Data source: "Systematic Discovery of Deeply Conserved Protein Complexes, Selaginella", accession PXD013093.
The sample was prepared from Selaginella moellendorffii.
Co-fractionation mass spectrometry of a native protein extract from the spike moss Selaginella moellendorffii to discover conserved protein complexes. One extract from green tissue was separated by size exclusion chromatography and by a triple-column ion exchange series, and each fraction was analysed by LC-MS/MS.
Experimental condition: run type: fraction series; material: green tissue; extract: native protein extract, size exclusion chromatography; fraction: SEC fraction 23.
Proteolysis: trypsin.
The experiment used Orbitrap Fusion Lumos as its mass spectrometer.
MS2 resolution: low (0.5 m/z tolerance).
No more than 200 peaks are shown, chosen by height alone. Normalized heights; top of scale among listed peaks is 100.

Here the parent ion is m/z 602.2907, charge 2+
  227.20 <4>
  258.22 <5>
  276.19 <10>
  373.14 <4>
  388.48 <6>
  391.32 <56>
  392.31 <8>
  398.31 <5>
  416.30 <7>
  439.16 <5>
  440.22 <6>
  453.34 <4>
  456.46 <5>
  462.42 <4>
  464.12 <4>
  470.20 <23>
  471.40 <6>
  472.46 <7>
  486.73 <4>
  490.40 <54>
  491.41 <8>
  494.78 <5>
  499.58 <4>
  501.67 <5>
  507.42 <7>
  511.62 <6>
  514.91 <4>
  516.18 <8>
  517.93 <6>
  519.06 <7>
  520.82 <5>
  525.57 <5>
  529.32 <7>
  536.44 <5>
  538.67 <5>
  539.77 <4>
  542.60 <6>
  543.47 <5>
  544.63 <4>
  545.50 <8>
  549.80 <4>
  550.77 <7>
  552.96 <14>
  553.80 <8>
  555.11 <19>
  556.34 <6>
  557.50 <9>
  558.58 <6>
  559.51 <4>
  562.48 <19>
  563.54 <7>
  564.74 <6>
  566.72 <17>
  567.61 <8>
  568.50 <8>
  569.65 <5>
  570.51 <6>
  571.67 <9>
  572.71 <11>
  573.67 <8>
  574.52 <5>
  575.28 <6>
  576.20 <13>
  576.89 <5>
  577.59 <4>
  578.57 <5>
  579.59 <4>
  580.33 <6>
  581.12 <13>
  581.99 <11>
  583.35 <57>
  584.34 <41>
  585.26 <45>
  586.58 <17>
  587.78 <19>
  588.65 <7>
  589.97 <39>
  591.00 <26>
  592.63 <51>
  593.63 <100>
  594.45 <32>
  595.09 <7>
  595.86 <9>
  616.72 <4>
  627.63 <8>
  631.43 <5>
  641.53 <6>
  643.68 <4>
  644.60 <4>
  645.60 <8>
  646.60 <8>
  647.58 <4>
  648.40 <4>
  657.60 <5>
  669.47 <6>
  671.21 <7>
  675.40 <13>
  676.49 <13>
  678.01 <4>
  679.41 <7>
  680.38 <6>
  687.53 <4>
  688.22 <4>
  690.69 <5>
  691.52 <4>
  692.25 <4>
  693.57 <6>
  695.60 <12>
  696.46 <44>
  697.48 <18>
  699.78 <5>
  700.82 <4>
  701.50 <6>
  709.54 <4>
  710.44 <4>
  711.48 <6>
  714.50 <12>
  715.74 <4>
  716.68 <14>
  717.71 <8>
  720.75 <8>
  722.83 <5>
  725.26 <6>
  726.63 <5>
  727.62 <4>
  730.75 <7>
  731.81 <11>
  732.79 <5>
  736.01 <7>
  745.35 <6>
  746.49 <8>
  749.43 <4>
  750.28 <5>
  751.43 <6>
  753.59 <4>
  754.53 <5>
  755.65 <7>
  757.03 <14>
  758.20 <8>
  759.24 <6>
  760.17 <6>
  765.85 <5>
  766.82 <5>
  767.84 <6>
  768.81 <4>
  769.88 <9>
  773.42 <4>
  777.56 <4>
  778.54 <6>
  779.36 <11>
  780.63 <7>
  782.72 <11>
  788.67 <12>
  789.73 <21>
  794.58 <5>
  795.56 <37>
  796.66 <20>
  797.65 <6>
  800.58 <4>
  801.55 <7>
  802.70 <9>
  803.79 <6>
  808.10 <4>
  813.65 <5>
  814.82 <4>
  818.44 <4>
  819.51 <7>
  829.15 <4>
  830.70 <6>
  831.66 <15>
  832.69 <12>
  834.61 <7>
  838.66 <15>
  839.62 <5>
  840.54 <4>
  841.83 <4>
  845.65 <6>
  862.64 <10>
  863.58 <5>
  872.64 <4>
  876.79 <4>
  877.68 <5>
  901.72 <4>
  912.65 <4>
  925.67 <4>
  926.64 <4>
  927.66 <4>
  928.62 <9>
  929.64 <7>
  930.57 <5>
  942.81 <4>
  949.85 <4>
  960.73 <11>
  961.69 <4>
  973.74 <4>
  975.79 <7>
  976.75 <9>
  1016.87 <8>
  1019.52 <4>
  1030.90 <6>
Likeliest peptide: ENEDLLVDEK
Reliability: secure
Chemical formula: C50H82N12O22; Precursor mass error: +0.2 ppm; Share of listed intensity explained: 27%; Bonds covered: 6 of 9; Observed mass: 1202.567 Da
Ion assignments: 593.63 prec-H2O++, 583.35 b(5)-H2O+, 391.32 y(3)+, 490.40 y(4)+, 696.46 b(6)-H2O+, 795.56 b(7)-H2O+, 470.20 b(4)-H2O+, 796.66 b(7)-H2O+ iso1, 831.66 y(7)+, 716.68 y(6)+, 714.50 b(6)+, 960.73 y(8)+, 276.19 y(2)+, 928.62 b(8)+, 491.41 y(4)+ iso1, 717.71 y(6)+ iso1, 392.31 y(3)+ iso1, 929.64 b(8)+ iso1, 227.20 b(2)-NH3+, 961.69 y(8)+ iso1